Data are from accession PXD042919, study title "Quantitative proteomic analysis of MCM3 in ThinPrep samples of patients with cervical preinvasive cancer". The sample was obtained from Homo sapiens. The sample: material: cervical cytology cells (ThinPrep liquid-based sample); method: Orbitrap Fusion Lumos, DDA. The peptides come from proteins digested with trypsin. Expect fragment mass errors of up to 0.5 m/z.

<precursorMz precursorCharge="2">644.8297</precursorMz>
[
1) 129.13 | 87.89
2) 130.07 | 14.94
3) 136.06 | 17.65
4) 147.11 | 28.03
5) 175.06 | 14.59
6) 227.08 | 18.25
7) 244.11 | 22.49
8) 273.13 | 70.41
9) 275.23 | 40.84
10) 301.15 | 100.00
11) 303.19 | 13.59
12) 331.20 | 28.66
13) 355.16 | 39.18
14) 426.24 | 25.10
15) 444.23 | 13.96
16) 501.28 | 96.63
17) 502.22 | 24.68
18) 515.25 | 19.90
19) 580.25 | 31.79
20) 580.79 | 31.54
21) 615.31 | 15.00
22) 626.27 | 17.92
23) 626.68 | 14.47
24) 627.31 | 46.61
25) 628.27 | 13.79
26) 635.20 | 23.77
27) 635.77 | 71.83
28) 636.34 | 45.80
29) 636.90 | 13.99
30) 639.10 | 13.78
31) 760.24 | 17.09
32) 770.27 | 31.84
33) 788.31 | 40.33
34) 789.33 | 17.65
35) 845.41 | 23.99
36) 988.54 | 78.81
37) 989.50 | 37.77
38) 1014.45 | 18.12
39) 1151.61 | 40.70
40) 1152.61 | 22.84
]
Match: HYE[Methyl]GSTVPEKK
Confidence: 90%
Not ruled out: -
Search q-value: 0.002 | Taxon: Homo sapiens | Order taken from the database: G4-V7, P8-E9
Fragment matches: 301.15 b2 | 501.28 y4 | 129.13 y1-H2O | 988.54 y9 | 635.77 parent-H2O++ | 273.13 a2 | 275.23 y2 | 1151.61 y10 | 788.31 b7 or y7 | 989.50 y9 iso1 | 147.11 y1 | 426.24 b3-H2O | 502.22 y4 iso1 | 845.41 y8 | 1152.61 y10 iso1 | 1014.45 b9 | 136.06 imm Y | 444.23 b3